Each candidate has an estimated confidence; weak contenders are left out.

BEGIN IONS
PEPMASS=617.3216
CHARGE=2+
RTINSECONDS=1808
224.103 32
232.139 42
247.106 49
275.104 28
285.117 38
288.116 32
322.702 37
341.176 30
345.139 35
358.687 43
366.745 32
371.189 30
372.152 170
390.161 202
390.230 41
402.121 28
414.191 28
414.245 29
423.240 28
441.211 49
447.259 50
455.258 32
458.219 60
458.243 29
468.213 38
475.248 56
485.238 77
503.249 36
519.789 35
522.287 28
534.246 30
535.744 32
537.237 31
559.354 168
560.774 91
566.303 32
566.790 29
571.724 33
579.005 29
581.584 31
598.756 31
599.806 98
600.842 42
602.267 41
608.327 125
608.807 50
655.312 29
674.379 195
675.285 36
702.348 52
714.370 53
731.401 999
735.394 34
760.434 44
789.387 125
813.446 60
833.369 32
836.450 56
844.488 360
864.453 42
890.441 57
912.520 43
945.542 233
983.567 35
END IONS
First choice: SSNTLGDASLLR, 99%
Mods: none; Share of listed intensity explained: 58%; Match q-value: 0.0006; Protein: TonB-dependent receptor (CCNA_00451, A0A0H3C3S0); Location: 492-503; Neutral mass: 1232.629 Da; Peptide ends: one end was not made by the enzyme; Residues the ladder does not order: S1-N3, A8-S9, L10-R12
Peaks accounted for: {"b4-H2O": 372.15, "b4": 390.16, "a5": 475.25, "b5-H2O": 485.24, "b5": 503.25, "y5": 559.35, "parent-H2O++": 608.33, "parent-NH3++": 608.81, "y6": 674.38, "b7": 675.29, "y7-NH3": 714.37, "y7": 731.40, "b9": 833.37, "y8": 844.49, "y9": 945.54}

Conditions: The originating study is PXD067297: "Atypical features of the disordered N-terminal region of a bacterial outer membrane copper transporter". The sample was taken from Caulobacter vibrioides NA1000. Sample conditions: strain: NA1000; medium: PYE. Proteins were cut into peptides with trypsin. Instrument | timsTOF Pro.